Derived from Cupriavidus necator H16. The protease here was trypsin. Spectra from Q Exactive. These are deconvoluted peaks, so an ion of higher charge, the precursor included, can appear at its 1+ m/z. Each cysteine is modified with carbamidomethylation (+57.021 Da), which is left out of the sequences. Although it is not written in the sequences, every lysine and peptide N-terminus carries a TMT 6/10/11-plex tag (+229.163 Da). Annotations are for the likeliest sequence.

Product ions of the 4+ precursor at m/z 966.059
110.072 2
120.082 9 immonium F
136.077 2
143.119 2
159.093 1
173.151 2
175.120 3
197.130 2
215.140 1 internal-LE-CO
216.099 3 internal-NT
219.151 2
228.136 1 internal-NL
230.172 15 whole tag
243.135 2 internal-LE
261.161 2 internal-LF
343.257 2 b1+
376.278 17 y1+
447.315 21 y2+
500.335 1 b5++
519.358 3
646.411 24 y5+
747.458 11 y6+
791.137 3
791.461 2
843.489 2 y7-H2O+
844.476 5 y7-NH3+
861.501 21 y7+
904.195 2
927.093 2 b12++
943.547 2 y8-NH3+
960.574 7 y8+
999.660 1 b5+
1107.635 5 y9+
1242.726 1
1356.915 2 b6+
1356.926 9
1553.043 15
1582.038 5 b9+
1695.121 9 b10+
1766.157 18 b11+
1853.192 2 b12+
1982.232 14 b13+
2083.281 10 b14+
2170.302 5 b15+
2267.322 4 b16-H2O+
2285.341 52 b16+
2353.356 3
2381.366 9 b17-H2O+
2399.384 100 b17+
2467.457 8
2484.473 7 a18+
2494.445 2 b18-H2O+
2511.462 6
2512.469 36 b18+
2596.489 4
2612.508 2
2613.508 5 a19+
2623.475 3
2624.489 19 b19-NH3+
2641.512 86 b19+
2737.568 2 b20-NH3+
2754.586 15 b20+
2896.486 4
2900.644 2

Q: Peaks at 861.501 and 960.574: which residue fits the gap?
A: For a gap of 99.073, the match is valine (V), with residue mass 99.068.

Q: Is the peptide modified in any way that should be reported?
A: Yes, as follows: deamidation on Q13.

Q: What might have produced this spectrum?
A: ILKGEKPGAIASQ(+0.98)TSDNLELFVNTGAAAK
Probability correct: 0.90
Other contenders: none

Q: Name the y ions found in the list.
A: y1, y2, y5, y6, y7, y8 and y9.

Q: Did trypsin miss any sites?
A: Missed cleavage count: 1; located after K3.

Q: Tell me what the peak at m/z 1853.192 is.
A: At m/z 1853.192 the ion is b12+, which denotes the first 12 residues (ILKGEKPGAIAS), charge 1+.

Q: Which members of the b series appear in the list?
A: b1, b5, b6, b9, b10, b11, b12, b13, b14, b15, b16, b17, b18, b19 and b20.